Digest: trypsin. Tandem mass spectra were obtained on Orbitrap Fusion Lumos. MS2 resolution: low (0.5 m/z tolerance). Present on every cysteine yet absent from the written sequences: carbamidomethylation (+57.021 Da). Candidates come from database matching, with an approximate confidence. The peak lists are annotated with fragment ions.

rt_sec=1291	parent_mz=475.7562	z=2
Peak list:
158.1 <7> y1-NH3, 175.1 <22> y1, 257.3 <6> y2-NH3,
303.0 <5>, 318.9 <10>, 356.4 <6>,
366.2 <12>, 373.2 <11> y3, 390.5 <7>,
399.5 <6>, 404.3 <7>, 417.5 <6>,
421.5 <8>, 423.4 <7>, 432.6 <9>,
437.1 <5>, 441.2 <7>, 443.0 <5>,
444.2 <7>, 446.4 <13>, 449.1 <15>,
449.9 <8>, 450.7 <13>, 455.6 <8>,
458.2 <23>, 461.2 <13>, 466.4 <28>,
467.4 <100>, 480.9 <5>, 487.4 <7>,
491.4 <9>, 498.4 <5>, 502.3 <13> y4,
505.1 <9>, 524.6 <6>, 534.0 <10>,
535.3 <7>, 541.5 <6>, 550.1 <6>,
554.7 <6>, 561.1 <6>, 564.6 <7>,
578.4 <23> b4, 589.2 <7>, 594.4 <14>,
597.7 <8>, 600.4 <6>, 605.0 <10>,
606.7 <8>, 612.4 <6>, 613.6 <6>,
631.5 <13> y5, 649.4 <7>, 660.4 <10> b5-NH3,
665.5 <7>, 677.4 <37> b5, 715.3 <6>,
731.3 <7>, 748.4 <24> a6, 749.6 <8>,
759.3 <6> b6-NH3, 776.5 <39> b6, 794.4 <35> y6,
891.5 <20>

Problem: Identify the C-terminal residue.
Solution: R, arginine.

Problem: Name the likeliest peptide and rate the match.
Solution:
1) RYEEVVR (0.99)

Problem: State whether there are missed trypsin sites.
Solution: 1 altogether: after R1.

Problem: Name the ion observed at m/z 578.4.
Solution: Ion: b4. m/z: 578.4. Corresponds to the first 4 residues (RYEE), charge 1+.

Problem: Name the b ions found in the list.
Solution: b4, b5 and b6.

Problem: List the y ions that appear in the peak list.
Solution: y1, y3, y4, y5 and y6.